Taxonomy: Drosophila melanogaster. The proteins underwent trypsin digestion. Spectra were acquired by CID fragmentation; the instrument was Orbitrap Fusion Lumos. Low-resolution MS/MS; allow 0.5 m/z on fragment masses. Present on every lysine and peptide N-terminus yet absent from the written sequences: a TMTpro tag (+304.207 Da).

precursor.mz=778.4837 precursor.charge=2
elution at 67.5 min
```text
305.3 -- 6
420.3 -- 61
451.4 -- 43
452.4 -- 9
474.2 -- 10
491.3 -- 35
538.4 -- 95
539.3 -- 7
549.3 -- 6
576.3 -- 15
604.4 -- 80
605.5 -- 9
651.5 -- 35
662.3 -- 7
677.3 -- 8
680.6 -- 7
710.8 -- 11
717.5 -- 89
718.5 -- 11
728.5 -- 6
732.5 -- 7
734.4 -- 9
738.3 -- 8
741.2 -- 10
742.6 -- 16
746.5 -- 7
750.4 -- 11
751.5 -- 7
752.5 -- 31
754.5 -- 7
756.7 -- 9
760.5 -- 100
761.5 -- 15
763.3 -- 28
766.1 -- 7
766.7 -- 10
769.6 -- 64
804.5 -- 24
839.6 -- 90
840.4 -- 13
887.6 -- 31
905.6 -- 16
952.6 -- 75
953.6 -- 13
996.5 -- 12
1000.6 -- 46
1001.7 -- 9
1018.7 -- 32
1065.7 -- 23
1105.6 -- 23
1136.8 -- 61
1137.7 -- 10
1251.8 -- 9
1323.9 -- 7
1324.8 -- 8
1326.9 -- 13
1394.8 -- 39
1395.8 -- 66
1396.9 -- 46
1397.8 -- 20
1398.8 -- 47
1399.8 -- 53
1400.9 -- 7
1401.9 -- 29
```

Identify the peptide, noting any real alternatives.
DAIISTISK, 0.99

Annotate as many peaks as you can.
b1+ (420.3), y1+ (451.4), y1+ M+1 (452.4), b2+ (491.3), y2+ (538.4), y2+ M+1 (539.3), a3+ (576.3), b3+ (604.4), b3+ M+1 (605.5), y3+ (651.5), b4+ (717.5), b4+ M+1 (718.5), y4+ (752.5), parent-H2O++ (769.6), b5+ (804.5), y5+ (839.6), y5+ M+1 (840.4), b6-H2O+ (887.6), b6+ (905.6), y6+ (952.6), y6+ M+1 (953.6), b7-H2O+ (1000.6), b7-H2O+ M+1 (1001.7), b7+ (1018.7), y7+ (1065.7), b8+ (1105.6), y8+ (1136.8), y8+ M+1 (1137.7)

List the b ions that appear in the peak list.
b1, b2, b3, b4, b5, b6, b7 and b8.